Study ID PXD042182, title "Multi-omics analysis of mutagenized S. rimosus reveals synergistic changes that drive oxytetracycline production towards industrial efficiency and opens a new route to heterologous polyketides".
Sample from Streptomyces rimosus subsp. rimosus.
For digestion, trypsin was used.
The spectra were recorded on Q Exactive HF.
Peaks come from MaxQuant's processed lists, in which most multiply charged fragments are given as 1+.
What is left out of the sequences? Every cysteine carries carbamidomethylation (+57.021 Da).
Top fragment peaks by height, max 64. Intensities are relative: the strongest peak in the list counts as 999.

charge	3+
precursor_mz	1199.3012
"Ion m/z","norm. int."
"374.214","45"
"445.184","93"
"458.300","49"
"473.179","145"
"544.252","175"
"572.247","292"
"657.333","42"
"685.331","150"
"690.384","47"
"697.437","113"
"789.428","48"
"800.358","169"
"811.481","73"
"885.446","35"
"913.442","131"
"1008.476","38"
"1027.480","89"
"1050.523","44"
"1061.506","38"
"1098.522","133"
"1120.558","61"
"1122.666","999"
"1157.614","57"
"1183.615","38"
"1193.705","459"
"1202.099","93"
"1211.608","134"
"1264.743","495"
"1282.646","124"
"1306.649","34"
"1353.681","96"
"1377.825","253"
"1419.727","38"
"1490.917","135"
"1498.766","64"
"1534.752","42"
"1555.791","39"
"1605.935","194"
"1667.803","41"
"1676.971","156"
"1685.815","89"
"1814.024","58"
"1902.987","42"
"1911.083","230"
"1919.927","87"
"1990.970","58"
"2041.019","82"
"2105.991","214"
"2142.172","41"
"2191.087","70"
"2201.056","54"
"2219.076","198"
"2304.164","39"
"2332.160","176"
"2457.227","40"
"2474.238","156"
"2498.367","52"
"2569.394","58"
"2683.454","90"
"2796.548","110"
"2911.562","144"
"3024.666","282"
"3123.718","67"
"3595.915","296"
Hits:
1) YGDHVLDLNALAATSGSPHADLLAAPTLNPLLAAGR (99%)
Modified residues: none
Formula: C159H255N45O50
Monoisotopic mass: 3594.8794 Da
Intensity explained: 88%
Backbone bonds with an ion: 24 of 35
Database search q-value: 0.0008
Taxon: Streptomyces rimosus
Residues the ladder does not order: Y1-H4, S15-S17, P26-L28, A33-R36
Fragment assignments: 1122.67: y(11), 1264.74: y(13), 1193.71: y(12), 572.25: b(5), 3024.67: y(31), 1377.83: y(14), 1911.08: y(19), 2105.99: b(21), 2219.08: b(22), 1605.94: y(16), 2332.16: b(23), 544.25: a(5), 800.36: b(7), 1676.97: y(17), 2474.24: b(25), 685.33: b(6), 473.18: b(4), 2911.56: y(30), 1490.92: y(15), 1211.61: b(11), 1098.52: b(10), 913.44: b(8), 1282.65: b(12), 697.44: y(7), 2796.55: y(29), 1353.68: b(13), 1202.10: b(24)++, 445.18: a(4), 2683.45: y(28), 1027.48: b(9), 1685.82: b(17), 1919.93: b(19), 811.48: y(8), 2191.09: a(22), 3123.72: y(32), 1498.77: b(30)++, 1814.02: y(18), 1990.97: b(20), 2569.39: y(27), 2201.06: b(22)-H2O, 2498.37: y(26), 374.21: y(4), 657.33: a(6), 2142.17: y(22), 1667.80: b(17)-H2O, 2457.23: b(25)-NH3, 2304.16: a(23), 1183.62: a(11), 885.45: a(8)